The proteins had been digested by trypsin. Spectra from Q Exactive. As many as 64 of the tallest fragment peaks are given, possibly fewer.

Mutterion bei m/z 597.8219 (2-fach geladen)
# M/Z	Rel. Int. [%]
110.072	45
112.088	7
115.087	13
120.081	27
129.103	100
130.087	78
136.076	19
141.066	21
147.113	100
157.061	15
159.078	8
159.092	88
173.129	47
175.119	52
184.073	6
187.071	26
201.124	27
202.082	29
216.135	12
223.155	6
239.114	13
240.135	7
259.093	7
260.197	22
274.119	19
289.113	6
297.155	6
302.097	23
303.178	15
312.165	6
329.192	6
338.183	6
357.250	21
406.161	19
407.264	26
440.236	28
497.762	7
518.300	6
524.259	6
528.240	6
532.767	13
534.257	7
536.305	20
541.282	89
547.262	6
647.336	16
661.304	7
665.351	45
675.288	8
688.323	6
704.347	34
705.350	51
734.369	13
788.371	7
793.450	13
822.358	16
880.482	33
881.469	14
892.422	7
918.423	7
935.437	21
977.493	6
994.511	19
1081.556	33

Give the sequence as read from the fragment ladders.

Converting the precursor at m/z 597.8219 (2+) to neutral mass gives 1193.629 Da.

Beginning at water plus a proton (19.018), read the y ions from the C-terminus:
y1 147.113: +128.095 = K
y2 260.197: +113.084 = L/I
y3 407.264: +147.067 = F
y4 536.305: +129.041 = E
y5 665.351: +129.046 = E
y6 793.450: +128.099 = K
y7 880.482: +87.032 = S
y8 994.511: +114.029 = N
y9 1081.556: +87.045 = S
Subtract the last y ion from the whole peptide (MH+): 113.08 = L/I

b ions read from the N-terminal end; the starting point is a proton (1.007):
b2 201.124: +200.117 = a gap that could be L/I + S, or T + V
b? 788.371: +587.247 = a stretch that the mass alone does not identify
b? 935.437: +147.066 = F
From the end of the b ladder to the whole peptide (MH+, less water): 241.19 = a gap that could be K + L/I

We match the spectrum to ISNSKEEFIK, calculated mass 1193.629 Da. Caveat: nothing in these steps tells L from I.

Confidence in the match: secure
Annotation: 120.08 = immonium F | 129.10 = y1-H2O | 130.09 = y1-NH3 | 147.11 = y1 | 173.13 = a2 | 184.07 = int SN-H2O | 201.12 = b2 | 202.08 = int SN | 216.14 = int SK | 259.09 = int EE | 260.20 = y2 | 289.11 = int SNS | 297.16 = b3-H2O | 406.16 = int EEF | 407.26 = y3 | 497.76 = y8 2+ | 518.30 = y4-H2O | 532.77 = y9-NH3 2+ | 534.26 = int KEEF | 536.31 = y4 | 541.28 = y9 2+ | 647.34 = y5-H2O | 665.35 = y5 | 788.37 = b7 | 793.45 = y6 | 880.48 = y7 | 918.42 = b8-NH3 | 935.44 = b8 | 977.49 = y8-NH3 | 994.51 = y8 | 1081.56 = y9